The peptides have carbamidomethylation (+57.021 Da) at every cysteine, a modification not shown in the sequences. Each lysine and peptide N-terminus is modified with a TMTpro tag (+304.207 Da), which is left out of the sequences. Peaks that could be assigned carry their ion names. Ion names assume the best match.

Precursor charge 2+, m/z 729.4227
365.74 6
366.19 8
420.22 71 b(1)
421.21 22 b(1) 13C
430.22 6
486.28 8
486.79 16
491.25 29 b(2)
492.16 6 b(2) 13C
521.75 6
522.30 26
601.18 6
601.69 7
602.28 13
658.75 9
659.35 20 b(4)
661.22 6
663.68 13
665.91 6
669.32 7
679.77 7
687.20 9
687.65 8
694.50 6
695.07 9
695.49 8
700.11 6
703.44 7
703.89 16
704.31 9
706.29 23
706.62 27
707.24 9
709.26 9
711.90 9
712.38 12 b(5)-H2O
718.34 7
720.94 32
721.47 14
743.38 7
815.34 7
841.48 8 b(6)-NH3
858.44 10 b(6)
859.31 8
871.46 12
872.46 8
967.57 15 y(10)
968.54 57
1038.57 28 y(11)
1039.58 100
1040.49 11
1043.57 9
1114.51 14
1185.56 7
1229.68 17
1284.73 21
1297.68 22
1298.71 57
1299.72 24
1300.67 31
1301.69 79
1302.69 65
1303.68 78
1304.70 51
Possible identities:
1. DAPAAQLAAAVR (0.90)
Modified residues: only the fixed ones
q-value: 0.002
From protein: Putative two-component system response regulator (KY5_5237, A0A291QFN5)
Taxon: Streptomyces formicae
Residues the ladder does not order: P3-A4, A5-Q6, L7-R12

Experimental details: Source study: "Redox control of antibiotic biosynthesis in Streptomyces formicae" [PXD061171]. The sample was obtained from Streptomyces formicae. Conditions of this sample: material: whole-cell biomass; medium: SFM agar; time: 5 days growth. Proteins were cut into peptides with trypsin. Measured on Orbitrap Eclipse (CID). Fragment tolerance: 0.5 m/z.